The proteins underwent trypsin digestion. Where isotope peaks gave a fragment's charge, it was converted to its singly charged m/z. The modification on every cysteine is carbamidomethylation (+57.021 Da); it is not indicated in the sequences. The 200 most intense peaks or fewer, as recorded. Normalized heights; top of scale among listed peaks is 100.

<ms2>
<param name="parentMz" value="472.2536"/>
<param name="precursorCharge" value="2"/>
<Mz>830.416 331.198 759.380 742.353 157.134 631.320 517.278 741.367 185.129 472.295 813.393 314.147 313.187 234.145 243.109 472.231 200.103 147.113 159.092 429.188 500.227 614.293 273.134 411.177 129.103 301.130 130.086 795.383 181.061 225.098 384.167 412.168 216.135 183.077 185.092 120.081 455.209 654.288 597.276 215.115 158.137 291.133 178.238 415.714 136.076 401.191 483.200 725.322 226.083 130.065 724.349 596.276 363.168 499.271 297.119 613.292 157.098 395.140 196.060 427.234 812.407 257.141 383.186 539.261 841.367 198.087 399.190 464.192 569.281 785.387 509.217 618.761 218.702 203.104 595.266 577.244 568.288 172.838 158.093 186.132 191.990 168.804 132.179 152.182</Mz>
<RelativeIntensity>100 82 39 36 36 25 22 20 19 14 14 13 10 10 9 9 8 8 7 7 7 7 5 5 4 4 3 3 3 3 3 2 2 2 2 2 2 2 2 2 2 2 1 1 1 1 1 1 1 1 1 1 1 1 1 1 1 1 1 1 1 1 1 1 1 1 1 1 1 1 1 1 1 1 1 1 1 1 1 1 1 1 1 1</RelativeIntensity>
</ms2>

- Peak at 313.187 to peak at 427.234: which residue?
  A difference of 114.047 is observed; it matches asparagine (N), residue mass 114.043.

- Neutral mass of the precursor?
  Take the m/z, subtract 1.00728, multiply what remains by 2, and you get 942.493 Da.

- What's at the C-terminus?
  It is lysine (K).

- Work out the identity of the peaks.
  147.11 → y1 +K
234.15 → y2 +S
331.20 → y3 +P
517.28 → y4 +W
631.32 → y5 +N
759.38 → y6 +Q
830.42 → y7 +A
415.71 → y7^2
185.13 → b2 +IA
313.19 → b3 +Q
427.23 → b4 +N
129.10 → y1-H2O
130.09 → y1-NH3
216.14 → y2-H2O
499.27 → y4-H2O
614.29 → y5-NH3
741.37 → y6-H2O
742.35 → y6-NH3
812.41 → y7-H2O
813.39 → y7-NH3
157.13 → a2
157.10 → internal-PS-CO
185.09 → internal-PS
200.10 → internal-AQ
215.12 → internal-QN-CO
243.11 → internal-QN
273.13 → internal-NW-CO
301.13 → internal-NW
314.15 → internal-AQN
429.19 → internal-QNW
500.23 → internal-AQNW
159.09 → immonium W
158.14 → a2 M+1
186.13 → b2 M+1

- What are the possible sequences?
  IAQNWPSK
Confidence in the match: almost certain
Other possibilities: none